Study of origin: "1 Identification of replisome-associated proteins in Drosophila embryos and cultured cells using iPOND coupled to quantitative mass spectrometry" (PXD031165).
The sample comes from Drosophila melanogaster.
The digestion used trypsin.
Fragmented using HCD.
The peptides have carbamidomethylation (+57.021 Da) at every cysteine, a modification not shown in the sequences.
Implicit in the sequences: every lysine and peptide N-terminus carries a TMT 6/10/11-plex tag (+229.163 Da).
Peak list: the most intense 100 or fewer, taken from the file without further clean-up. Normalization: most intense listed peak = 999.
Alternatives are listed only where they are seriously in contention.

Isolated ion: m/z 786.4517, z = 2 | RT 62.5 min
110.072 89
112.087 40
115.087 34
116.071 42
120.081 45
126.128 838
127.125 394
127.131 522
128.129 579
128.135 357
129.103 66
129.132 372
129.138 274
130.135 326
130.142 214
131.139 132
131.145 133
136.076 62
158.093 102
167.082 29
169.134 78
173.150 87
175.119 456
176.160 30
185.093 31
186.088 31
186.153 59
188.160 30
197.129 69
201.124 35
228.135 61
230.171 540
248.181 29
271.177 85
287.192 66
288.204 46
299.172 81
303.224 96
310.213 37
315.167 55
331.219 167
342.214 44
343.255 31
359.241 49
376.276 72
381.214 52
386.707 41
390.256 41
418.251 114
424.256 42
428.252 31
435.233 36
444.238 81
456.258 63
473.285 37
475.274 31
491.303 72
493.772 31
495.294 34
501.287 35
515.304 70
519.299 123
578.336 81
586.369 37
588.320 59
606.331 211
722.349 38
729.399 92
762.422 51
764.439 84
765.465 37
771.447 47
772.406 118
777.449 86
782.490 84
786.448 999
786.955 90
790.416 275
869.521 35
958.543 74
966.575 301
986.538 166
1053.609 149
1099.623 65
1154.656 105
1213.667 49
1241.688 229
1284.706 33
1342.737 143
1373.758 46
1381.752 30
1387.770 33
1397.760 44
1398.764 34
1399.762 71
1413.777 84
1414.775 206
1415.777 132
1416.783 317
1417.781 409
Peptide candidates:
* TSTSPSPVLNALR, 99%
Modified residues: only the fixed ones | Calculated monoisotopic mass: 1570.8882 Da | Precursor error: +0.4 ppm | Matched intensity: 78% | Protein's organism: Drosophila melanogaster | Observed mass: 1570.889 Da | Residues the ladder does not order: P7-V8
Fragment matches: 175.119 is y1, 288.204 is y2, 359.241 is y3, 473.285 is y4, 586.369 is y5, 782.490 is y7, 869.521 is y8, 966.575 is y9, 1053.609 is y10, 1154.656 is y11, 1241.688 is y12, 331.219 is b1, 418.251 is b2, 519.299 is b3, 606.331 is b4, 790.416 is b6, 986.538 is b8, 1099.623 is b9, 1213.667 is b10, 1284.706 is b11, 158.093 is y1-17, 271.177 is y2-17, 342.214 is y3-17, 456.258 is y4-17, 765.465 is y7-17, 475.274 is y9-17^2, 501.287 is b3-18, 588.320 is b4-18, 772.406 is b6-18, 303.224 is a1, 390.256 is a2, 491.303 is a3, 578.336 is a4, 762.422 is a6, 958.543 is a8, 777.449 is precursor-18^2, 786.448 is precursor^2, 167.082 is SP-18 internal, 169.134 is PV-28 internal, 185.093 is SP internal, 186.088 is NA internal, 197.129 is PV internal, 228.135 is LN internal, 299.172 is LNA internal, 310.213 is PVL internal, 381.214 is PSPV internal, 424.256 is PVLN internal, 495.294 is PVLNA internal, 112.087 is R-17 immonium, 230.171 is tag ion, 126.128 is tag reporter, 127.125 is tag reporter, 127.131 is tag reporter, 128.129 is tag reporter, 128.135 is tag reporter, 129.132 is tag reporter, 129.138 is tag reporter, 130.135 is tag reporter, 130.142 is tag reporter, 131.139 is tag reporter, 131.145 is tag reporter, 786.955 is precursor^2 iso1